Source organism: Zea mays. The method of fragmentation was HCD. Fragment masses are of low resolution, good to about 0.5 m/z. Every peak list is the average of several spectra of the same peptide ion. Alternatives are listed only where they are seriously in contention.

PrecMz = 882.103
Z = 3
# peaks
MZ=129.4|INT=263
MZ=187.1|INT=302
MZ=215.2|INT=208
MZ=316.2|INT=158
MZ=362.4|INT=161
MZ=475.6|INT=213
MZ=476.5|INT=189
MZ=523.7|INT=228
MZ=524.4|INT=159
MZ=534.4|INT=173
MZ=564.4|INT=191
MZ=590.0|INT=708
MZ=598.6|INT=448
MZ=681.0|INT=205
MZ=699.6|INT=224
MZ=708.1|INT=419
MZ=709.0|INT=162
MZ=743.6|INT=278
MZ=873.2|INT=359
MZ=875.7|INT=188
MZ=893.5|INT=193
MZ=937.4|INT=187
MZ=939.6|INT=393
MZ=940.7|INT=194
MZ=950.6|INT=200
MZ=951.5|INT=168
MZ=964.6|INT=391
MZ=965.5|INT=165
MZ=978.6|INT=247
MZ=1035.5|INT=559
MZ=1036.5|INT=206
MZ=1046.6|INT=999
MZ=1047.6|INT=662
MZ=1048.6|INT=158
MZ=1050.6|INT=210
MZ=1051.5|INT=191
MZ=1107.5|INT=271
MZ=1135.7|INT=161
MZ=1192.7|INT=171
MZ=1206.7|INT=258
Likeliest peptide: KPTPM(ox)IAALPVSC(cam)AGVAAEDDATGTGK (0.90)
Molecular formula: C111H186N30O40S2; Residues the ladder does not order: K1-L9, P10-V11, S12-V16, E19-D21, A22-T23, G24-K27
Interpreted peaks: 362.4 [y4], 534.4 [y6], 893.5 [y9], 939.6 [b9], 940.7 [b9+i], 964.6 [y10], 965.5 [y10+i], 1035.5 [y11], 1036.5 [y11+i], 1135.7 [b11]